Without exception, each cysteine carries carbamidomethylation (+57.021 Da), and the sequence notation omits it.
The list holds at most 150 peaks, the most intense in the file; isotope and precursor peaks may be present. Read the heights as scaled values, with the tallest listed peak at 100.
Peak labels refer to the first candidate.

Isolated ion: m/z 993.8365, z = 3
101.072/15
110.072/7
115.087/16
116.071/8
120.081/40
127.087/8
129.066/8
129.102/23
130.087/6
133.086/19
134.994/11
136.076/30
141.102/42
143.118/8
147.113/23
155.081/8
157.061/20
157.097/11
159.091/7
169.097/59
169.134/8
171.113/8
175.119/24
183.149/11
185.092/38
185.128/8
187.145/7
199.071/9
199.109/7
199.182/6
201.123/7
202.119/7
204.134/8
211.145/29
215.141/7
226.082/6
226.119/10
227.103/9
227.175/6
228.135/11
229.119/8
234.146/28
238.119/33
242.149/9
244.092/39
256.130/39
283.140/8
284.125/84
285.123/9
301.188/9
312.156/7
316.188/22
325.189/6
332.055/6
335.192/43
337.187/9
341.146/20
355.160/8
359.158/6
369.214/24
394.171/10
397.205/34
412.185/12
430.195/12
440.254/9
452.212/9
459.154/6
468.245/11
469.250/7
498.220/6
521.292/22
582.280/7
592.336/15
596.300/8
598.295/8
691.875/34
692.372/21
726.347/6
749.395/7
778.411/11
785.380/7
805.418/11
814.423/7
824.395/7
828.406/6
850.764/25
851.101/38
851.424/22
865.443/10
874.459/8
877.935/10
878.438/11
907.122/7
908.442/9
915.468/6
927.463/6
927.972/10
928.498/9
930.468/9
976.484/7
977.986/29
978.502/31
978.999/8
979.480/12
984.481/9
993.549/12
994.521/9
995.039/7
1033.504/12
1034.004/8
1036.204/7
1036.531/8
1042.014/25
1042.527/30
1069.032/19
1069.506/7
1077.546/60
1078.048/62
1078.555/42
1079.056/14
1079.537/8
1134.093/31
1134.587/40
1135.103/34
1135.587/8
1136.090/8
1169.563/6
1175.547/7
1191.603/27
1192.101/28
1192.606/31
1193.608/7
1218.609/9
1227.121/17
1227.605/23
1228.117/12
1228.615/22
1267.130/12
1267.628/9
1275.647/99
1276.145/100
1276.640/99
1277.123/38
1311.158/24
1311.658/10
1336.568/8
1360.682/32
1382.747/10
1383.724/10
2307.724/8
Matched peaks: y1 = 147.113 | y2 = 234.146 | y3 = 335.192 | y5 = 521.292 | y6 = 592.336 | y7 = 778.411 | y8 = 865.443 | y12 = 1382.747 | y12++ = 691.875 | y13++ = 749.395 | y15++ = 877.935 | y16++ = 927.463 | y17++ = 977.986 | y18++ = 1042.014 | y19++ = 1077.546 | y20++ = 1134.093 | y21++ = 1191.603 | y22++ = 1227.121 | y23++ = 1275.647 | y24++ = 1311.158 | b4 = 359.158 | b5 = 430.195 | b19++ = 984.481 | y1-H2O = 129.102 | y1-NH3 = 130.087 | y18-NH3++ = 1033.504 | y19-NH3++ = 1069.032 | y22-NH3++ = 1218.609 | y23-NH3++ = 1267.130 | b2-H2O = 157.061 | b3-H2O = 244.092 | b4-H2O = 341.146 | b5-H2O = 412.185 | int. SPA-H2O = 238.119 | int. SPA = 256.130 | int. PAD = 284.125 | int. PAPA = 337.187 | int. APAD = 355.160 | int. PAPAD = 452.212 | int. PADIA = 468.245 | Q immonium = 101.072 | F immonium = 120.081 | W immonium = 159.091 | y12++ isotope = 692.372 | y15++ isotope = 878.438 | y16++ isotope = 927.972 | y18-NH3++ isotope = 1034.004 | y19++ isotope = 1078.048 | y19++ 2nd isotope = 1078.555 | y19++ 3rd isotope = 1079.056 | y20++ isotope = 1134.587 | y21++ isotope = 1192.101 | y21++ 2nd isotope = 1192.606 | y23-NH3++ isotope = 1267.628 | y23++ isotope = 1276.145 | y23++ 2nd isotope = 1276.640 | y24++ isotope = 1311.658
Possible peptides:
1. SSSPAPADIAQTVQEDLRTFSWASVTSK (very strong)
PTMs: none
Monoisotopic mass: 2978.4621 Da
Intensity explained: 55%
Precursor neutral mass: 2978.488 Da

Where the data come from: Organism of origin: Homo sapiens. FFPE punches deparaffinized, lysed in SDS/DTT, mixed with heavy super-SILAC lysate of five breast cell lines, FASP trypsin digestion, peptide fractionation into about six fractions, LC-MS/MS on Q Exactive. Recorded for this sample: material: breast tumour tissue (FFPE) spiked with super-SILAC mix. The peptides come from proteins digested with trypsin. Fragmented using HCD.